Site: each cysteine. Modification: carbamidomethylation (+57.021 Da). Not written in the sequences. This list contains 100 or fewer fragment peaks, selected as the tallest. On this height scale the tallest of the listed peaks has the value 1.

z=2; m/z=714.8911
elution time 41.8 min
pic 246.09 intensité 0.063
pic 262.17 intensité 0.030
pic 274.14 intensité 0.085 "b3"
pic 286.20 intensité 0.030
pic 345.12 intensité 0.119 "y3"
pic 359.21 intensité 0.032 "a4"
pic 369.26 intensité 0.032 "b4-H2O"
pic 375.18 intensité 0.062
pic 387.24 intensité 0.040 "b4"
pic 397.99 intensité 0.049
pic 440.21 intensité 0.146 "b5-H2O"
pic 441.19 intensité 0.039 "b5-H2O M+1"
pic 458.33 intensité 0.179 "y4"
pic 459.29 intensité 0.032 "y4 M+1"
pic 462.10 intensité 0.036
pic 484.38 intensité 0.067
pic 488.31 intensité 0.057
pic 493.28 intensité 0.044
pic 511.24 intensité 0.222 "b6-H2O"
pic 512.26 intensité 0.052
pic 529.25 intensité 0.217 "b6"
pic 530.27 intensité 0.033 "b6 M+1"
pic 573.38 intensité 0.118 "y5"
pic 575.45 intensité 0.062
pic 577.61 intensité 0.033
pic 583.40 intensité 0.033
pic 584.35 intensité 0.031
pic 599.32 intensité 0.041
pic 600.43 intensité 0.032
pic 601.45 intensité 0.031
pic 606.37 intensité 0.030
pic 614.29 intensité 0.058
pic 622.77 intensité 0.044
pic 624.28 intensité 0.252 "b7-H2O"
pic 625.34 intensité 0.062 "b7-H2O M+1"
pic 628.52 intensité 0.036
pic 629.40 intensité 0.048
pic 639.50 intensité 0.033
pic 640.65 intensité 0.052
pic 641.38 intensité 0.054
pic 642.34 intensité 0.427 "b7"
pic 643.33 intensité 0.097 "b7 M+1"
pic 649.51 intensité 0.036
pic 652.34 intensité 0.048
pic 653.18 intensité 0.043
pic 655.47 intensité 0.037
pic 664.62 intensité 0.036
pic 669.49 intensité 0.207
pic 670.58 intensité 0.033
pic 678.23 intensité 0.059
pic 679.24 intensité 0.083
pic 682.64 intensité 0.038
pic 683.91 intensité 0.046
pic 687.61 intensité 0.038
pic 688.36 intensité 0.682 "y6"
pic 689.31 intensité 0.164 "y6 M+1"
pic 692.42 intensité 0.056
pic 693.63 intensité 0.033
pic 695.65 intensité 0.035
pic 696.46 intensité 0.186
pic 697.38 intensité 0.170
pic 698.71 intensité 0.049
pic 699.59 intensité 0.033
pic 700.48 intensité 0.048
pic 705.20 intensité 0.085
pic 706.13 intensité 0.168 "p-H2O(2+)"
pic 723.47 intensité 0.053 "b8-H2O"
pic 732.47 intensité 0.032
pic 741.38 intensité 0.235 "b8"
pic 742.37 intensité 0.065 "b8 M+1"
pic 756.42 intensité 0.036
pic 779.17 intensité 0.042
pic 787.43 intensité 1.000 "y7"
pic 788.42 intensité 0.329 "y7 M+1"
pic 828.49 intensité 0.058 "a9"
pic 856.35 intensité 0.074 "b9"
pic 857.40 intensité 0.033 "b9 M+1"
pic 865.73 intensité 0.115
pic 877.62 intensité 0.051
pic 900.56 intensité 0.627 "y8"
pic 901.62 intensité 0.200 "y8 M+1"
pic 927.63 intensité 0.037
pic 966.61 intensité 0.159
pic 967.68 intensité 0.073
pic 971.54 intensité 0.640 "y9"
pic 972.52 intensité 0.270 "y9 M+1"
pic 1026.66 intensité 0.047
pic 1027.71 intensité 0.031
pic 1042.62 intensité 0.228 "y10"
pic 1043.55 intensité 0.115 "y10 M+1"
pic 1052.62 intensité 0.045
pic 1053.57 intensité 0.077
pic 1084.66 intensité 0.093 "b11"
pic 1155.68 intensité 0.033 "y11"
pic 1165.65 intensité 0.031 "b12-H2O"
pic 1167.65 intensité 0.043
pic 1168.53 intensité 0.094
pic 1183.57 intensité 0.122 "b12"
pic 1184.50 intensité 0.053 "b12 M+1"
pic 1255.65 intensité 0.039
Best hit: TGDLAALVDDLVAR (high, 99%)
Calculated mass: 1427.7620 Da
Backbone bonds with an ion: 10 of 13
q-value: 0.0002
Protein: Isonitrile lipopeptide synthase (nrp, Q10896)
Residues: 649-662
Species: Mycobacterium tuberculosis
Observed mass: 1427.768 Da
Order not fixed by the main ion series: T1-D3, A13-R14

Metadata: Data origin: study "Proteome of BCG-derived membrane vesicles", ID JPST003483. This sample is of Mycobacterium tuberculosis variant bovis BCG origin. Experimental condition: strain: BCG; material: membrane vesicles; extract: SDS-PAGE in-gel tryptic digest. Enzyme: trypsin. Acquisition instrument: LTQ Orbitrap Velos Pro. The fragment scans are low resolution (about ±0.5 m/z).